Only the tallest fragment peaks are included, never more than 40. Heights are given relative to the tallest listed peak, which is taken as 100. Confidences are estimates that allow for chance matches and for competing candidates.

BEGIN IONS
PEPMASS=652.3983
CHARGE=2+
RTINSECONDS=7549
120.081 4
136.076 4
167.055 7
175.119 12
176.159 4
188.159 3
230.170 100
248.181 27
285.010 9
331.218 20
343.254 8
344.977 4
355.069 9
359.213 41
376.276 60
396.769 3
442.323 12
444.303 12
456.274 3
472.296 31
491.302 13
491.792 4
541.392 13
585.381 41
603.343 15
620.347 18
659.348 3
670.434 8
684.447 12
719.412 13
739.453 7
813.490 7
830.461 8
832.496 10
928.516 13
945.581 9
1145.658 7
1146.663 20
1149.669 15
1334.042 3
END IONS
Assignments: 376.276 is y1; 491.302 is y2; 620.347 is y3; 719.412 is y4; 832.496 is y5; 945.581 is y6; 359.213 is b1; 472.296 is b2; 585.381 is b3; 684.447 is b4; 813.490 is b5; 928.516 is b6; 331.218 is a1; 444.303 is a2; 230.170 is whole tag
Rank 1: [TMT6plex]-EILVEDK[TMT6plex], probability 0.65; alternatively [TMT6plex]-EILVDEK[TMT6plex], probability 0.10
The peaks leave doubt about the order of one residue pair.

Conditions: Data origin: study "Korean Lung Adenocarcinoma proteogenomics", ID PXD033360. Species of origin: Homo sapiens. Sample conditions: material: lung tissue; clinical group: never-smoker lung adenocarcinoma without EGFR or ALK alteration; extract: tryptic peptides, high-pH reversed-phase fraction, global proteome; fraction: 6. The protease here was trypsin. Fragmentation by HCD; spectra measured on Q Exactive.